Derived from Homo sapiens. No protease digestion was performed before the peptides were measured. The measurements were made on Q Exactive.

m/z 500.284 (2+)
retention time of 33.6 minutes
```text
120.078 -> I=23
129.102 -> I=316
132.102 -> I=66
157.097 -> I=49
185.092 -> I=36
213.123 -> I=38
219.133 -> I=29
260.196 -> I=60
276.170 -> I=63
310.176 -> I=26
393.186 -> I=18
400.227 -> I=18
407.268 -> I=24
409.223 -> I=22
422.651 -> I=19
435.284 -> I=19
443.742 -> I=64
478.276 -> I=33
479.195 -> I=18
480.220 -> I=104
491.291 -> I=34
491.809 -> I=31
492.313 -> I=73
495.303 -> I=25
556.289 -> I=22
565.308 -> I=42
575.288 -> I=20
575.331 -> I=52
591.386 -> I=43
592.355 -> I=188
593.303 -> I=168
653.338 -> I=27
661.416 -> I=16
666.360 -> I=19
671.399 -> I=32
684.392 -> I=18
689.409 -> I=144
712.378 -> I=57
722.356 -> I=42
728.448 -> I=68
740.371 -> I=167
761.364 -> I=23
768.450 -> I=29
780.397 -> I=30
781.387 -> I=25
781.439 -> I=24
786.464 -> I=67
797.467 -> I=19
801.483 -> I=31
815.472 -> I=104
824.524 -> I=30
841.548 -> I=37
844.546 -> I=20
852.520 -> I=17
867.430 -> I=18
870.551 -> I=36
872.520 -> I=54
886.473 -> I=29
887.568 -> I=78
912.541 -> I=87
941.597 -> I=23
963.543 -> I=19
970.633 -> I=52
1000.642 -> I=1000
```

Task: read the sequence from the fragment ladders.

Taking the precursor at m/z 500.284 with its charge of 2+, we get a neutral mass of 998.553 Da.

y ladder (C-terminus first), start = water + proton (19.018):
y1 132.102: +113.084 = L/I
y2 260.196: +128.094 = K
y3 407.268: +147.072 = F
y5 591.386: +184.118 = maybe A + L/I; order not shown
y6 728.448: +137.062 = H
y7 815.472: +87.024 = S
Between the last y ion and the whole peptide (MH+): 184.09 = maybe P + S; order not shown

b ions, from the N-terminus, starting at a proton (1.007):
b2 185.092: +184.085 = maybe P + S; order not shown
b ion 480.220: +295.128 = an unread stretch
b ion 593.303: +113.083 = L/I
b ion 740.371: +147.068 = F
Remaining mass between the last b ion and MH+ - H2O: 241.18 = maybe K + L/I; order not shown

b 480.220 plus y 591.386 differs from the neutral mass plus two protons by 71.04 = A

The steps fix {184.085}SHALFKL, where a mass stands for residues that they leave open. L is written for L/I.

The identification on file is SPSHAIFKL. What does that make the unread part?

Gap 184.085 -> SP (184.085)
Peptide mass: 998.555 Da (calculated).

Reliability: 99%
Assigned peaks: y1 = 132.102, y2 = 260.196, y3 = 407.268, y5 = 591.386, y6 = 728.448, y7 = 815.472, b2 = 185.092, b5 = 480.220, b6 = 593.303, b7 = 740.371, y7-H2O = 797.467, b6-H2O = 575.288, b7-H2O = 722.356, a2 = 157.097, a6 = 565.308, a7 = 712.378, PSHA internal = 393.186, PSHAIF internal = 653.338